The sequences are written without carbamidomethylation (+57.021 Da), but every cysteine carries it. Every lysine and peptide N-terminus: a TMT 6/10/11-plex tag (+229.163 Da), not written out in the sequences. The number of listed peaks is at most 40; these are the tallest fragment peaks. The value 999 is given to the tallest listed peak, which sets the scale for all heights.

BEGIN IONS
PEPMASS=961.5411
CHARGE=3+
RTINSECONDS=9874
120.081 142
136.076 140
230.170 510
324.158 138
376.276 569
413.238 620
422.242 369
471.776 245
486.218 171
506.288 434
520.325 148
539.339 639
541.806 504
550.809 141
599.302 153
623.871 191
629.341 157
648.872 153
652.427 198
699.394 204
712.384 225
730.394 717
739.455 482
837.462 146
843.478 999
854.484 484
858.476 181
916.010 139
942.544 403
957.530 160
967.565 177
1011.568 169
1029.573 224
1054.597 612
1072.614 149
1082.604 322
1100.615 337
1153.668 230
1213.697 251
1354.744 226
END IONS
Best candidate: AQAETIVSALTTLSNVSLDSIYK, 99%
Modified residues: only the fixed ones; Error: -1.4 ppm; Share of listed intensity explained: 67%; Source protein: Coiled-coil domain containing 90B (CCDC90B, A0ABI7ZD83); Protein's organism: Felis catus; Order not shown by the fragments: A1-E4, T11-L13, S14-N15
Fragment assignments: y1 (376.276) | y2 (539.339) | y3 (652.427) | y4 (739.455) | y5 (854.484) | y6 (967.565) | y7 (1054.597) | y8 (1153.668) | y10 (1354.744) | b4 (629.341) | b5 (730.394) | b6 (843.478) | b7 (942.544) | b8 (1029.573) | b9 (1100.615) | b10 (1213.697) | y5-NH3 (837.462) | b5-H2O (712.384) | b8-H2O (1011.568) | b9-H2O (1082.604) | a9 (1072.614) | imm(Y) (136.076) | whole tag (230.170)

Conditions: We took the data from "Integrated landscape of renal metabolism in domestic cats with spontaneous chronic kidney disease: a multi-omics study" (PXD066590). Sample origin: Felis catus. Recorded for this sample: material: kidney medulla. Proteolysis: trypsin. Run on Orbitrap Fusion Lumos.